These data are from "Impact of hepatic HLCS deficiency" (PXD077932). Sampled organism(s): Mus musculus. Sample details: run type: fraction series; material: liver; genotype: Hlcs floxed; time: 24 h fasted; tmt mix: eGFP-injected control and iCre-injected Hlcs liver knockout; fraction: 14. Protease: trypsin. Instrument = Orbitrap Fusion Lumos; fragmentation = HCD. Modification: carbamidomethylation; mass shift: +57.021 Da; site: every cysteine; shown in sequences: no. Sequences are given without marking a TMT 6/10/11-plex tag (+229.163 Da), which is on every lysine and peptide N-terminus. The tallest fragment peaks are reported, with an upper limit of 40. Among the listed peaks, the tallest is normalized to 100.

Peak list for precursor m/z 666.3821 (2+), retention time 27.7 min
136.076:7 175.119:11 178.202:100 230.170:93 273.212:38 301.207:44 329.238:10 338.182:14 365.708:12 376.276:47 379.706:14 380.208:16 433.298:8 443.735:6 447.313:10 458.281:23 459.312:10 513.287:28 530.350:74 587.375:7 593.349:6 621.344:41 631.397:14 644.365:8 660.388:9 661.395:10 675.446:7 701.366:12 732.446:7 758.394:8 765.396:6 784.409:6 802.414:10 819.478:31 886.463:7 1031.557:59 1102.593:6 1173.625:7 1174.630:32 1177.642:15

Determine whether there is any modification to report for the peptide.
No.

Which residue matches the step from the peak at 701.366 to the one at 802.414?
Peak-to-peak difference 101.048; matches threonine (T), residue mass 101.048.

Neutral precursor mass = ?
Applying (m/z − 1.00728) × 2 yields 1330.750 Da.

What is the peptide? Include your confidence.
1. APDSTTPGK - high, 99%

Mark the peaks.
230.170 [whole tag]; 273.212 [a1]; 301.207 [b1]; 376.276 [y1]; 433.298 [y2]; 513.287 [b3]; 530.350 [y3]; 631.397 [y4]; 701.366 [b5]; 732.446 [y5]; 784.409 [b6-H2O]; 802.414 [b6]; 819.478 [y6]; 1031.557 [y8]

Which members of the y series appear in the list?
y1, y2, y3, y4, y5, y6 and y8.

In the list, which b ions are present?
b1, b3, b5 and b6.

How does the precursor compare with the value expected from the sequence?
By calculation the m/z is 666.3822, which means an error of -0.1 ppm.